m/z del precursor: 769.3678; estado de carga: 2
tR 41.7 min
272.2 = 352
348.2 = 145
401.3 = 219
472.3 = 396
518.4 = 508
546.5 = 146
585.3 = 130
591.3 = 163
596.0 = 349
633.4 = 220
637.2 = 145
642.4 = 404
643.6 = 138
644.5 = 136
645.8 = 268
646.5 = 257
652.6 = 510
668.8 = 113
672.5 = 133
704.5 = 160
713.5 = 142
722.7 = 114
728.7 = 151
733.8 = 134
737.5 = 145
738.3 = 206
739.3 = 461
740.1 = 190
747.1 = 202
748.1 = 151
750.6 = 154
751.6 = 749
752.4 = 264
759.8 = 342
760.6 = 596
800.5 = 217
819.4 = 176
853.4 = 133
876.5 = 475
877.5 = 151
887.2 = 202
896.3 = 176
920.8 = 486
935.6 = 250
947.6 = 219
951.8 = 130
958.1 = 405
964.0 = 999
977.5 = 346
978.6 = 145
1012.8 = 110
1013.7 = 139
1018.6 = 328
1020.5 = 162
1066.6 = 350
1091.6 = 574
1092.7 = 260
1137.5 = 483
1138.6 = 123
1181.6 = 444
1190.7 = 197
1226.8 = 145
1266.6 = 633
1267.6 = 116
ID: GDAIYAM[+15.9949]SAGIAEPR
Probability correct: 99%
Runners-up: none
Modifications: oxidation on M7 | Elemental formula: C65H104N18O23S | Calculated monoisotopic mass: 1536.7242 Da | Explained intensity: 33% | Source protein: ABC-type glycerol-3-phosphate transport system, substrate-binding protein (SAMN02745229_03866, A0A1M6F844) | Protein positions: 193-207 | Residues whose order the peaks leave open: G1-I4, P14-R15
Fragment annotation:
272.2 = 352 <y(2)>
348.2 = 145 <n/a>
401.3 = 219 <y(3)>
472.3 = 396 <y(4)>
518.4 = 508 <n/a>
546.5 = 146 <n/a>
585.3 = 130 <y(5)>
591.3 = 163 <b(6)>
596.0 = 349 <n/a>
633.4 = 220 <n/a>
637.2 = 145 <n/a>
642.4 = 404 <y(6)>
643.6 = 138 <y(6) isotope>
644.5 = 136 <n/a>
645.8 = 268 <n/a>
646.5 = 257 <n/a>
652.6 = 510 <n/a>
668.8 = 113 <n/a>
672.5 = 133 <n/a>
704.5 = 160 <n/a>
713.5 = 142 <y(7)>
722.7 = 114 <n/a>
728.7 = 151 <n/a>
733.8 = 134 <n/a>
737.5 = 145 <n/a>
738.3 = 206 <b(7)>
739.3 = 461 <n/a>
740.1 = 190 <n/a>
747.1 = 202 <n/a>
748.1 = 151 <n/a>
750.6 = 154 <n/a>
751.6 = 749 <n/a>
752.4 = 264 <n/a>
759.8 = 342 <n/a>
760.6 = 596 <parent-H2O^2+>
800.5 = 217 <y(8)>
819.4 = 176 <n/a>
853.4 = 133 <n/a>
876.5 = 475 <n/a>
877.5 = 151 <n/a>
887.2 = 202 <n/a>
896.3 = 176 <b(9)>
920.8 = 486 <n/a>
935.6 = 250 <n/a>
947.6 = 219 <y(9)>
951.8 = 130 <n/a>
958.1 = 405 <n/a>
964.0 = 999 <n/a>
977.5 = 346 <n/a>
978.6 = 145 <n/a>
1012.8 = 110 <n/a>
1013.7 = 139 <n/a>
1018.6 = 328 <y(10)>
1020.5 = 162 <n/a>
1066.6 = 350 <b(11)>
1091.6 = 574 <n/a>
1092.7 = 260 <n/a>
1137.5 = 483 <b(12)>
1138.6 = 123 <b(12) isotope>
1181.6 = 444 <y(11)>
1190.7 = 197 <n/a>
1226.8 = 145 <n/a>
1266.6 = 633 <b(13)>
1267.6 = 116 <b(13) isotope>

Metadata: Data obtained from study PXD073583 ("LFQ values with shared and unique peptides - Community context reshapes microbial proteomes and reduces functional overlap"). Proteins were cut into peptides with trypsin. Fragment ions were generated by CID. The fragment scans are low resolution (about ±0.5 m/z).